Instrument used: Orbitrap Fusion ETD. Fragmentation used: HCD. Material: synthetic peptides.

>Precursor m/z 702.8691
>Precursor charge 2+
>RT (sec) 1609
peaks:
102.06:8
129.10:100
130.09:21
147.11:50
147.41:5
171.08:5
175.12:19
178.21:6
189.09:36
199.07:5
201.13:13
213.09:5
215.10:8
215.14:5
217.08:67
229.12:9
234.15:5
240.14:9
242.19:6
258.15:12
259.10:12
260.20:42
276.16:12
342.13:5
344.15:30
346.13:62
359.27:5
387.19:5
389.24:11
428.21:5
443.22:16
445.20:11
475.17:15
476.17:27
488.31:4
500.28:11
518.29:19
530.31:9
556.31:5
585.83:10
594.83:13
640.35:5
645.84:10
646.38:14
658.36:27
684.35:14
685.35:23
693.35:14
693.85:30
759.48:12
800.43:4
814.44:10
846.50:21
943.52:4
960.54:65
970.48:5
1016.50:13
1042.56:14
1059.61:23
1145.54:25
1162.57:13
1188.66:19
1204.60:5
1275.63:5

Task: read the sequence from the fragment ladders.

The neutral mass is 1403.724 Da for the 2+ precursor at m/z 702.8691.

Beginning at water plus a proton (19.018), read the y ions from the C-terminus:
y1 147.11: +128.09 = K
y2 260.20: +113.09 = L/I
y3 389.24: +129.04 = E
y4 518.29: +129.05 = E
y5 646.38: +128.09 = K
y7 846.50: +200.12 = maybe L/I + S, or T + V; order not shown
y8 960.54: +114.04 = N
y9 1059.61: +99.07 = V
y10 1188.66: +129.05 = E
Delta (MH+ - last y): 216.07 = maybe D + T, or E + S; order not shown

Take a proton (1.007) as the start and read the b series from the N-terminus:
b2 217.08: +216.07 = maybe D + T, or E + S; order not shown
b3 346.13: +129.05 = E
b4 445.20: +99.07 = V
b(n) 1016.50: +571.30 = unidentified residues
b(n) 1145.54: +129.04 = E
The whole peptide (MH+ - H2O) lies 241.18 above the last b ion, matching maybe K + L/I; order not shown

Sequence with mass gaps: [216.07]EVN[200.12]KEELK. Read L as L or I.

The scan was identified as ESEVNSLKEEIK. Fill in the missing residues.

Gap 216.07 -> ES (216.075)
Gap 200.12 -> SL (200.116)
The whole peptide comes to 1403.714 Da, against 1403.724 measured.

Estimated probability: 0.95
Fragment assignments: {"a1": 102.06, "y1-H2O": 129.10, "y1-NH3": 130.09, "y1": 147.11, "a2": 189.09, "b2-H2O": 199.07, "int(SL)": 201.13, "b2": 217.08, "int(EV)": 229.12, "int(KE-H2O)": 240.14, "y2-H2O": 242.19, "int(KE)": 258.15, "int(EE)": 259.10, "y2": 260.20, "b3": 346.13, "int(KEE)": 387.19, "y3": 389.24, "b4": 445.20, "y4-H2O": 500.28, "y4": 518.29, "y9++": 530.31, "y10-H2O++": 585.83, "y10++": 594.83, "y5": 646.38, "y7": 846.50, "y8-NH3": 943.52, "y8": 960.54, "b9": 1016.50, "y9": 1059.61, "b10": 1145.54, "y10": 1188.66}